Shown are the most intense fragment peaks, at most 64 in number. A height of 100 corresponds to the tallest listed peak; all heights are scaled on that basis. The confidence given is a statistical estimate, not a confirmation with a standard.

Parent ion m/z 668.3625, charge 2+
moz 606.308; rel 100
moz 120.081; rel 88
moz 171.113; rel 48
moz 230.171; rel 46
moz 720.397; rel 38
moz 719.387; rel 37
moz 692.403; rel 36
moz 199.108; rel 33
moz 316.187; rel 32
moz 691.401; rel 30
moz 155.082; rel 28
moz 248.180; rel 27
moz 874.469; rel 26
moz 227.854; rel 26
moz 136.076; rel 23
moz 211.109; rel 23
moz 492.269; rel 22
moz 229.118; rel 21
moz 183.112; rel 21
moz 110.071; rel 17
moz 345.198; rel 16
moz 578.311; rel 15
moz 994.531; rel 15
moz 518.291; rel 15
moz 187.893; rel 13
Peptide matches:
1. (+229.16)-DFNIPGFPTV, 98%
Modifications: a TMT 6/10/11-plex tag on the N-terminus | Elemental formula: C61[13C]4H95N12[15N]O17 | Matched intensity: 48% | Bond coverage: 5 of 9 | Organism: Homo sapiens | Residues the ladder does not order: P5-F7, P8-V10
Peak annotations: 120.081 is immonium F, 230.171 is whole tag, 316.187 is y3, 345.198 is b1, 492.269 is b2, 578.311 is a3, 606.308 is b3, 691.401 is a4, 719.387 is b4

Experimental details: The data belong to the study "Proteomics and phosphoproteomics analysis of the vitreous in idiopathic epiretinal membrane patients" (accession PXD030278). Organism: Homo sapiens. Vitreous lysed with protease and phosphatase inhibitors, acetone-precipitated, trypsin-digested, TMT-labelled, high-pH RP fractionated into 9 fractions, IMAC phosphopeptide enrichment; nanoLC-MS/MS on Orbitrap Exploris 480 with FAIMS, DDA HCD. Sample details: material: vitreous humor. enzyme=trypsin. Instrument = Orbitrap Exploris 480; fragmentation = HCD.